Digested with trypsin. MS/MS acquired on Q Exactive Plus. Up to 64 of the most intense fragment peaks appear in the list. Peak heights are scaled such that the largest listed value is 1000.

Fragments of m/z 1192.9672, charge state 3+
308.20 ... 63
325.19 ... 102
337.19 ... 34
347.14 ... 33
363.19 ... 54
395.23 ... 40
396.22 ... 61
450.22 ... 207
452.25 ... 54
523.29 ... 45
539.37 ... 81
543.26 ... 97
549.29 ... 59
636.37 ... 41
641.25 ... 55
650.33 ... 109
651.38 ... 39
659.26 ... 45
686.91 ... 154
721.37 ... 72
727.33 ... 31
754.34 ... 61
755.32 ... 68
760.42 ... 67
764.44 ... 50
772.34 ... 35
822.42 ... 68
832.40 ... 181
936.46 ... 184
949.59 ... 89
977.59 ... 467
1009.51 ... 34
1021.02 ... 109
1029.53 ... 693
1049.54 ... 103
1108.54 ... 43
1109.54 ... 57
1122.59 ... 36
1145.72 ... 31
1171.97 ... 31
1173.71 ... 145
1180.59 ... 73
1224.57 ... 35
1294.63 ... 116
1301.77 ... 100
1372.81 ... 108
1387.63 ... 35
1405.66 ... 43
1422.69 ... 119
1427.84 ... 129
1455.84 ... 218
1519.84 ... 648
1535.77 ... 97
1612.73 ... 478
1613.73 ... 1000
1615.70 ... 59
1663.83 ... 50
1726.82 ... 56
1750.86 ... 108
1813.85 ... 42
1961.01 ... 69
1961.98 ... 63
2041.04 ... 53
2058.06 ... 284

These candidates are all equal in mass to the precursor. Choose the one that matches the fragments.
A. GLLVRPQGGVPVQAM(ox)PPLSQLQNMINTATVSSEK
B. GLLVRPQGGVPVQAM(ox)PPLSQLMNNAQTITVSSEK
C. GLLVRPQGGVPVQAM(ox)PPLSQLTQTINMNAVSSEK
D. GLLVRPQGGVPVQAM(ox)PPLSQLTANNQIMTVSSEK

Pick A, GLLVRPQGGVPVQAM(ox)PPLSQLQNMINTATVSSEK. How many b and y ions match? 26 for A, 20 for B, 19 for C and 20 for D.

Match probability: 99%
Annotated peaks:
ion	m/z
y19++	1029.53
b15+	1519.84
b10+	977.59
y19+	2058.06
b15-CH4SO+	1455.84
y4+	450.22
y9+	936.46
b14++	686.91
b12+	1173.71
y13+	1422.69
y12+	1294.63
y6+	650.33
y19-NH3++	1021.02
b14+	1372.81
y16+	1750.86
y10+	1049.54
int. PVQ	325.19
b13+	1301.77
int. PVQAM(ox)	543.26
y14+	1535.77
a10+	949.59
b5+	539.37
y11+	1180.59
y7+	721.37
y18+	1961.01
y8+	822.42
b15++	760.42
int. PPL	308.20
int. PVQA	396.22
y5+	549.29
y3+	363.19
y19-NH3+	2041.04
y15+	1663.83
int. PPLSQ	523.29
y13-NH3+	1405.66
int. PPLSQL	636.37
int. PPLS	395.23
b13++	651.38
int. QAM(ox)	347.14
a12+	1145.72